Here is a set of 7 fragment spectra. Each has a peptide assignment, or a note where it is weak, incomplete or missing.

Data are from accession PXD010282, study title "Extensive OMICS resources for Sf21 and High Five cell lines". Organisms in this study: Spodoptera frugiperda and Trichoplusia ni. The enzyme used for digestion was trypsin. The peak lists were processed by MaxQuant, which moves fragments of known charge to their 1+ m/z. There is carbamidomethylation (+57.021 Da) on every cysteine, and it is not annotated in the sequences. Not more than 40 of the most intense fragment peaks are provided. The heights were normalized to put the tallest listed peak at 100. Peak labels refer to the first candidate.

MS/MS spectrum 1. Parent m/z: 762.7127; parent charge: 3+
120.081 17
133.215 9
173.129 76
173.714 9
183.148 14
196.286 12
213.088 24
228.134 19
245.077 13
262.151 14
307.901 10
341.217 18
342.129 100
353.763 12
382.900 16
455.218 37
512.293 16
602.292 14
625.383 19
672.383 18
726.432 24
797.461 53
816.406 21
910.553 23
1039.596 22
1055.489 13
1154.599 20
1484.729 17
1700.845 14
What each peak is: 262.151 [y2], 512.293 [y4], 625.383 [y5], 726.432 [y6], 797.461 [y7], 910.553 [y8], 1039.596 [y9], 1154.599 [y10], 1484.729 [y13], 816.406 [y14(2+)], 173.129 [a2], 213.088 [int. PD], 245.077 [int. DE], 342.129 [int. PDE], 120.081 [immonium F]
Best match: SLPDEIFSENN[Deamidated]ELATLHISR (0.75); else SLPDEIFSEN[Deamidated]NELATLHISR (0.20)
The site of the modification is ambiguous.

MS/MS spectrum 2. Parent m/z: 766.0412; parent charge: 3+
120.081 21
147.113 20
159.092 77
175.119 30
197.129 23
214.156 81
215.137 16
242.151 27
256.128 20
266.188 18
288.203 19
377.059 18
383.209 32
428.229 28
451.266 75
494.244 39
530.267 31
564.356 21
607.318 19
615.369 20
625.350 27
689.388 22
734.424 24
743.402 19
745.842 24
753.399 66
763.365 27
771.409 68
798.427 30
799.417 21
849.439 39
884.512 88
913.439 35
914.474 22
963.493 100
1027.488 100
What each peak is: 175.119 [y1], 288.203 [y2], 451.266 [y3], 564.356 [y4], 798.427 [y6], 913.439 [y7], 1027.488 [y8], 242.151 [b2], 428.229 [b3], 771.409 [b6], 734.424 [y6-CH4SO], 963.493 [y8-CH4SO], 753.399 [b6-H2O], 214.156 [a2], 197.129 [int. TL-H2O], 215.137 [int. TL], 256.128 [int. PAS], 159.092 [immonium W]
Best match: QIWTLEPASGNANDSM[Oxidation]IYLR as its M+1 isotope (0.98)
Mods: oxidation on M16; Elemental formula: C100H155N27O33S

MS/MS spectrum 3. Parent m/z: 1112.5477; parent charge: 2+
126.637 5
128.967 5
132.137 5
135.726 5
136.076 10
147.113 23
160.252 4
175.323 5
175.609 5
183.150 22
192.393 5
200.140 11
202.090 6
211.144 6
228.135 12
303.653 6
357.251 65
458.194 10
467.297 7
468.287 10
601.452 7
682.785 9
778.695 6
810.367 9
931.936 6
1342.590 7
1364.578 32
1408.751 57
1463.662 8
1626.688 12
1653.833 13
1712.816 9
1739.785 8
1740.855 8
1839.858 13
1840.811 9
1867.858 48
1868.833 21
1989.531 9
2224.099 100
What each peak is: 147.113 [y1], 357.251 [y3], 1408.751 [y12], 1653.833 [y14], 228.135 [b2], 458.194 [b4], 1364.578 [b12], 1463.662 [b13], 1739.785 [b15], 1867.858 [b16], 467.297 [y4-H2O], 468.287 [y4-NH3], 200.140 [a2], 1839.858 [a16], 2224.099 [p], 183.150 [int. PI-CO], 211.144 [int. PI], 136.076 [immonium Y]
Best match: NLDDLNMPVTNDVYLQPIK and a sodium ion in place of a proton (+21.982 Da), position not fixed by the fragments (0.90)

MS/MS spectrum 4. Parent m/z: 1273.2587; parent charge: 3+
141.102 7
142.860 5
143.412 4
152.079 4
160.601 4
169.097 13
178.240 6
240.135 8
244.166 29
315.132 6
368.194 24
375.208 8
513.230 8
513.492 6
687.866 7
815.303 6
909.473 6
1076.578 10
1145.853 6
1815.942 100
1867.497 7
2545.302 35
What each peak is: 244.166 [y2], 375.208 [y3], 1076.578 [y10], 1815.942 [y17], 141.102 [int. PA-CO], 169.097 [int. PA], 240.135 [int. PAA], 315.132 [int. AGGE], 368.194 [int. PAAQ], 513.230 [int. PATDQ]
Best match: AM[Oxidation]AGGDEAAGGEAGADSAEPAAQPATDQVQFAALGELMPK as its M+1 isotope (0.55)

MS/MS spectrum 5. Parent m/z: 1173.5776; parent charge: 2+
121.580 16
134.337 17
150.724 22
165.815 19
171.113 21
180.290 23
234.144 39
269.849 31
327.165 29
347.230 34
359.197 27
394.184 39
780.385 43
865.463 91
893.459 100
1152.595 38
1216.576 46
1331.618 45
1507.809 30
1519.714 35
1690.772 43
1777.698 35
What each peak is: 234.144 [y2], 347.230 [y3], 865.463 [y9], 1216.576 [y12], 1331.618 [y13], 1519.714 [y15], 171.113 [b2], 1152.595 [y12-CH4SO], 327.165 [b4-H2O], 359.197 [int. SSLA]
Best match: AVSSLAQGLTSN[Deamidated]GM[Oxidation]FGSSSSLLSK (0.85)
Mods: deamidation on N12 and oxidation on M14; Elemental formula: C98H164N26O38S

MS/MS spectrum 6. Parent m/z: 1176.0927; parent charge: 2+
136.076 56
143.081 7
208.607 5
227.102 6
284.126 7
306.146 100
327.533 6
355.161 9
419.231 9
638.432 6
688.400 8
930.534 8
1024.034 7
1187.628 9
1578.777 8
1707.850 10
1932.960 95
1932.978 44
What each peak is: 688.400 [y6], 930.534 [y8], 1187.628 [y10], 1932.960 [y17], 143.081 [b1], 306.146 [b2], 419.231 [b3], 227.102 [int. PE], 284.126 [int. PEG], 355.161 [int. PEGA], 136.076 [immonium Y]
Best match: [Carbamyl]-VYLPEGAYDLQEEIKNDAIK (0.35)

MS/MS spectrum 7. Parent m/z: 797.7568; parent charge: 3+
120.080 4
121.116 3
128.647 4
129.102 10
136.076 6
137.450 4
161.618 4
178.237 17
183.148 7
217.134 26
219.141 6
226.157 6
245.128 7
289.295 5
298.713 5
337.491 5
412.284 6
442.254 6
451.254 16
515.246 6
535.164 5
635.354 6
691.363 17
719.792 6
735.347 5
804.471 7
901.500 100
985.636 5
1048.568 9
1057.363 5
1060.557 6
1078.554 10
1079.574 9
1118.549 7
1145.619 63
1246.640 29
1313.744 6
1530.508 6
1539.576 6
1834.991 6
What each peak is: 691.363 [y6], 901.500 [y8], 451.254 [y8(2+)], 1048.568 [y9], 1145.619 [y10], 226.157 [b2], 635.354 [b6], 1078.554 [b10], 1246.640 [b12], 129.102 [y1-H2O], 217.134 [int. PF-CO], 245.128 [int. PF], 120.080 [immonium F]
Best match: KPPSPQINN[Deamidated]TPAPFPLSTDIQK (0.50); else KPPSPQIN[Deamidated]NTPAPFPLSTDIQK (0.40)